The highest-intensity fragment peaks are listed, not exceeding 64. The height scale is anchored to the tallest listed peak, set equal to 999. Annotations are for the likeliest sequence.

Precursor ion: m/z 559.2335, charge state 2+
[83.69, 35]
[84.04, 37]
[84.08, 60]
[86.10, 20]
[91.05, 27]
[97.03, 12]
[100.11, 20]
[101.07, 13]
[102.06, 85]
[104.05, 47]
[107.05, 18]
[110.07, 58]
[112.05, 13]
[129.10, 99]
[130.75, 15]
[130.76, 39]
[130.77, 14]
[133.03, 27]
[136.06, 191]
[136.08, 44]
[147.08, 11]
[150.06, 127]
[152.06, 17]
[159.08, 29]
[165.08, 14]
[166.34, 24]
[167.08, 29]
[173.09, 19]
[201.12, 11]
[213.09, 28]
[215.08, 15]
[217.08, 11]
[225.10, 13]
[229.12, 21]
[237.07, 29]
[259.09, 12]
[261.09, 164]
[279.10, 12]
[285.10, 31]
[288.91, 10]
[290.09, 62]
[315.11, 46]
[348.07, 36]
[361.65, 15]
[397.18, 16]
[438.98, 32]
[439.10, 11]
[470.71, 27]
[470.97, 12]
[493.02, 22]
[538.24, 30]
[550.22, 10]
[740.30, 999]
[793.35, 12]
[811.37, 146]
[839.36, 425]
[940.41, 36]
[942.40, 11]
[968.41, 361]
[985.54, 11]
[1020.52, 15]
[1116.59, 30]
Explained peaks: 150.06 y1 +M | 279.10 y2 +E | 538.24 b4 | 740.30 b6 +SD | 839.36 b7 +V | 968.41 b8 +E | 261.09 y2-H2O | 361.65 b6-H2O++ | 811.37 a7 | 940.41 a8 | 550.22 p-H2O++ | 201.12 int VE-CO | 229.12 int VE | 84.04 E-H2O immonium | 102.06 E immonium | 104.05 M immonium | 110.07 H immonium
Ranking: {"HREDSDVEM": 0.99}
Modifications: none
Elemental formula: C43H68N14O19S
Explained intensity: 67%
Bonds covered: 4 of 8
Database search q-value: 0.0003
Source protein: DNA mismatch repair protein Mlh1 (MLH1, P40692)
Protein's organism: Homo sapiens
Measured neutral mass: 1116.452 Da
Order taken from the database: H1-D4, S5-D6

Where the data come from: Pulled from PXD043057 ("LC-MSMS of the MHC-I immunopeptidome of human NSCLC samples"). The sample was sourced from Homo sapiens. Conditions of this sample: material: lung tumor tissue; clinical group: non-small cell lung carcinoma; extract: MHC class I immunoprecipitation (W6/32), eluted peptides. Enzyme: none (no digestion step). Recorded on orbitrap.